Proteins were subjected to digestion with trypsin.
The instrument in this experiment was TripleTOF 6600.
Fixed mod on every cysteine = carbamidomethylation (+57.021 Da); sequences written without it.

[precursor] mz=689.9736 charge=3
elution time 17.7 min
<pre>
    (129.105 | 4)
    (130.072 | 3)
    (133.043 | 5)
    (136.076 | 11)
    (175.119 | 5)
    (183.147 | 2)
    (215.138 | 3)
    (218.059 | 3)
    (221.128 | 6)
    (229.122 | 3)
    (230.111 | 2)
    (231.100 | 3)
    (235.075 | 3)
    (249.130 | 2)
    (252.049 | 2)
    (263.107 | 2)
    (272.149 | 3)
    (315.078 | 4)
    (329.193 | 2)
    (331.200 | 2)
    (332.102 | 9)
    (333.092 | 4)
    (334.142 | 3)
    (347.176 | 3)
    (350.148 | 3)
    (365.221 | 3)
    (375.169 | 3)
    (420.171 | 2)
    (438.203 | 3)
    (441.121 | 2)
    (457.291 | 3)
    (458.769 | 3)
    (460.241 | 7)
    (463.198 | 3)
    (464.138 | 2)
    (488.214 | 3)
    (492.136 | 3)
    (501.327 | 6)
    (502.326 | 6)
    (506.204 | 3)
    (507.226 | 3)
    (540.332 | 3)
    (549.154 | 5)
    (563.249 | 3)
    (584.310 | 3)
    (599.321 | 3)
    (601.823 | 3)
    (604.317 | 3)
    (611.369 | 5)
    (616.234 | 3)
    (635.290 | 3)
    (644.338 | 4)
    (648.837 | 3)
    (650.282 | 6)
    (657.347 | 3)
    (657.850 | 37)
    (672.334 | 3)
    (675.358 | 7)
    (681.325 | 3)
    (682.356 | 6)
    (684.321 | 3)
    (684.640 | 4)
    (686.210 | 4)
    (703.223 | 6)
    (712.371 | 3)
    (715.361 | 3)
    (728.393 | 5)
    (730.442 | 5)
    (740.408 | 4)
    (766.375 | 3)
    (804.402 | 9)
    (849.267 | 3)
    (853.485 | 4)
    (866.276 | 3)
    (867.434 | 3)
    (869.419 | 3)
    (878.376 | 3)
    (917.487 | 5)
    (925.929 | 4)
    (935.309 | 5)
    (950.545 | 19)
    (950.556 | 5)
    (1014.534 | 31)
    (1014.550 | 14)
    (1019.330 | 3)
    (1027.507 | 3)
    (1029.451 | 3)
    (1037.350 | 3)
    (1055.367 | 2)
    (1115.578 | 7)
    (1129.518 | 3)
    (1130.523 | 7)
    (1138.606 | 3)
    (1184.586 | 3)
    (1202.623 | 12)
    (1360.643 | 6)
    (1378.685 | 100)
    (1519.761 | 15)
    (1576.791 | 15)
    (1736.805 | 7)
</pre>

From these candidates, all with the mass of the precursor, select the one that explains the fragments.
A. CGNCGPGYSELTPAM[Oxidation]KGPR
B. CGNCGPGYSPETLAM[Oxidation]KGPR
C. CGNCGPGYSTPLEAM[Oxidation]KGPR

CGNCGPGYSTPLEAM[Oxidation]KGPR (C).

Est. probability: 0.99
Assigned peaks: 133.043 a(1) | 136.076 immonium Y | 175.119 y(1) | 218.059 b(2) | 315.078 b(3)-NH3 | 329.193 y(3) | 332.102 b(3) | 347.176 int. AM[Oxidation]K | 375.169 int. GPGY | 457.291 y(4) | 464.138 a(4) | 492.136 b(4) | 549.154 b(5) | 601.823 y(11)^2+ | 604.317 y(5) | 675.358 y(6) | 686.210 b(7)-NH3 | 703.223 b(7) | 740.408 y(7)-CH4SO | 804.402 y(7) | 849.267 b(8)-NH3 | 853.485 y(8)-CH4SO | 866.276 b(8) | 917.487 y(8) | 925.929 y(17)^2+ | 935.309 b(9)-H2O | 950.545 y(9)-CH4SO | 1014.534 y(9) | 1037.350 b(10)-NH3 | 1115.578 y(10) | 1184.586 y(11)-H2O | 1202.623 y(11) | 1519.761 y(14) | 1576.791 y(15) | 1736.805 y(16)